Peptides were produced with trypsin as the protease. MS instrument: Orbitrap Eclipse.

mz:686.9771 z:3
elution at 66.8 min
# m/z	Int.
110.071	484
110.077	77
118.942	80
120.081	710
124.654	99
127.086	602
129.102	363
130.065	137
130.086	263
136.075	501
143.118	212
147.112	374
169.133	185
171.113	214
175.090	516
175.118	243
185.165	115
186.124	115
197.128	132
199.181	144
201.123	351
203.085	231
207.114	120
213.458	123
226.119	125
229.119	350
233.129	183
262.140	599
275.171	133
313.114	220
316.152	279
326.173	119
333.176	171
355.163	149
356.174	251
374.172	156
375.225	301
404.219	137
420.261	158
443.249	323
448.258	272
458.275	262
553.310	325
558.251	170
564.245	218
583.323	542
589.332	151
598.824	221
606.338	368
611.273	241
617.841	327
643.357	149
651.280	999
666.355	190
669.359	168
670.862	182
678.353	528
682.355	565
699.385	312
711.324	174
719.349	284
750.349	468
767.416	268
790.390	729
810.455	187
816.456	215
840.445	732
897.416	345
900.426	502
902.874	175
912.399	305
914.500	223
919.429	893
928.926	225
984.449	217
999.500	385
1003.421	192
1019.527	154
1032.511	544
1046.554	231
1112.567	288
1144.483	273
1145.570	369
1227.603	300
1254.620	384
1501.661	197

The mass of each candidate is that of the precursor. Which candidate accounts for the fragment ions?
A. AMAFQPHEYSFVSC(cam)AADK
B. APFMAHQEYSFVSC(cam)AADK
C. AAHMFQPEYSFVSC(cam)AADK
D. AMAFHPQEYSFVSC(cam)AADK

The answer is D, AMAFHPQEYSFVSC(cam)AADK. Matching the b and y ions to the spectrum gives 12 for A, 10 for B, 12 for C and 14 for D.

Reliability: almost certain, 99%
Fragment assignments:
m/z 147.112: y1 +K
m/z 262.140: y2 +D
m/z 333.176: y3 +A
m/z 404.219: y4 +A
m/z 564.245: y5 +C(cam)
m/z 651.280: y6 +S
m/z 750.349: y7 +V
m/z 897.416: y8 +F
m/z 984.449: y9 +S
m/z 1501.661: y13
m/z 928.926: y16++ +AFH
m/z 203.085: b2 +AM
m/z 558.251: b5 +AFH
m/z 912.399: b8 +PQE
m/z 129.102: y1-H2O
m/z 130.086: y1-NH3
m/z 316.152: y3-NH3
m/z 1144.483: b10-H2O
m/z 175.090: a2
m/z 355.163: PQE internal
m/z 356.174: AFH internal
m/z 110.071: Imm-H
m/z 120.081: Imm-F
m/z 136.075: Imm-Y